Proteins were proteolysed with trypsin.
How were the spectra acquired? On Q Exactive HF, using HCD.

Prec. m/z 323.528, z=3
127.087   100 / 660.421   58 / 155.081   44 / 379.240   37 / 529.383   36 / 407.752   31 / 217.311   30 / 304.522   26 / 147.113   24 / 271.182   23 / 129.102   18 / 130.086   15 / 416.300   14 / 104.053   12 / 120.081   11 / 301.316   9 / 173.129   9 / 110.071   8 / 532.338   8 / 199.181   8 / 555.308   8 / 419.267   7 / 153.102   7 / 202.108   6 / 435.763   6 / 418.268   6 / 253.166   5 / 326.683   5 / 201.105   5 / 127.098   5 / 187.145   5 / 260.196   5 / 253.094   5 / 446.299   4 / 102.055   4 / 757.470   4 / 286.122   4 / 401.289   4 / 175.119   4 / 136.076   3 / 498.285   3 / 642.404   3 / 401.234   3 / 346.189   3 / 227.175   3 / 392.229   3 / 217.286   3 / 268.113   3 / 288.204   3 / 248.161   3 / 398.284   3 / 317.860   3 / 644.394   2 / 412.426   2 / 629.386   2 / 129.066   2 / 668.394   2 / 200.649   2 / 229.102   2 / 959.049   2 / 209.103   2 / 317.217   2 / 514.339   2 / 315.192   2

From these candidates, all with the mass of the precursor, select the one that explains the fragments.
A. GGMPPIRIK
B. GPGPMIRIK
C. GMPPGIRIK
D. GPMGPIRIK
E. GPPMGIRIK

B: GPGPMIRIK.

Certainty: very strong, 99%
Fragment matches: 104.053 = M immonium, 127.087 = a2, 129.102 = y1-H2O, 130.086 = y1-NH3, 147.113 = y1, 155.081 = b2, 201.105 = PM-CO internal, 229.102 = PM internal, 260.196 = y2, 286.122 = GPM internal, 304.522 = y8³⁺, 346.189 = b7-H2O²⁺, 379.240 = y6²⁺, 401.234 = MIR internal, 407.752 = y7²⁺, 416.300 = y3, 498.285 = PMIR internal, 529.383 = y4, 660.421 = y5, 757.470 = y6